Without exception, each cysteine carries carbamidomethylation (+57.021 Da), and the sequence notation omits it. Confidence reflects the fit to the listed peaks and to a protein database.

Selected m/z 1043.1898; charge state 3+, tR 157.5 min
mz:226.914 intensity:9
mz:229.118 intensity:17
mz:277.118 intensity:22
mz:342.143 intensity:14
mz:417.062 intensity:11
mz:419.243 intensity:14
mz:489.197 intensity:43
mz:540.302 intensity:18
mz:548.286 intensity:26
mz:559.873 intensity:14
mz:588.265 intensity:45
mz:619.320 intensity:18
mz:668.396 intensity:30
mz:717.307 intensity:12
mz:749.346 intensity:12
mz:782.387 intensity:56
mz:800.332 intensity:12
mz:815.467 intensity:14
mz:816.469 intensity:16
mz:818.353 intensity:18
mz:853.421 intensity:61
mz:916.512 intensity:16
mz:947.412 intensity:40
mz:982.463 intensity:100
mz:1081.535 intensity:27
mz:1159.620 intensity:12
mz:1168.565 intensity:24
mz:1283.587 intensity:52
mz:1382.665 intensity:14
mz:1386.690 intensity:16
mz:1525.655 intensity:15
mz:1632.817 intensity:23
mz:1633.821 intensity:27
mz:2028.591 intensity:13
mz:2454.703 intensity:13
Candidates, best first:
- (-17.03)-QTFEVETFKPLTVEIVDSVEAYAEMLR [confident]
Modified residues: cyclisation to pyroglutamate on the N-terminus | Molecular formula: C142H219N31O46S | Precursor mass error: +0.1 ppm | Explained intensity: 79% | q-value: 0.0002 | Observed mass: 3126.548 Da
Identified fragments: y3 = 419.243 | y4 = 548.286 | y5 = 619.320 | y6 = 782.387 | y7 = 853.421 | y8 = 982.463 | y9 = 1081.535 | y10 = 1168.565 | y11 = 1283.587 | y12 = 1382.665 | b4 = 489.197 | b5 = 588.265 | b6 = 717.307 | b7 = 818.353 | b14 = 1632.817 | b3-H2O = 342.143 | b8-H2O = 947.412 | b12-H2O = 1386.690 | internal-EV = 229.118 | internal-FE = 277.118 | internal-PLTVE = 540.302 | b14 M+1 = 1633.821

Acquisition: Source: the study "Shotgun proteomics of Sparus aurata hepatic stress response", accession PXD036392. Sample from Sparus aurata. Experimental condition: material: liver; trial: net handling; time: 45 days. Peptides were generated by digestion with trypsin. Data were collected on Q Exactive.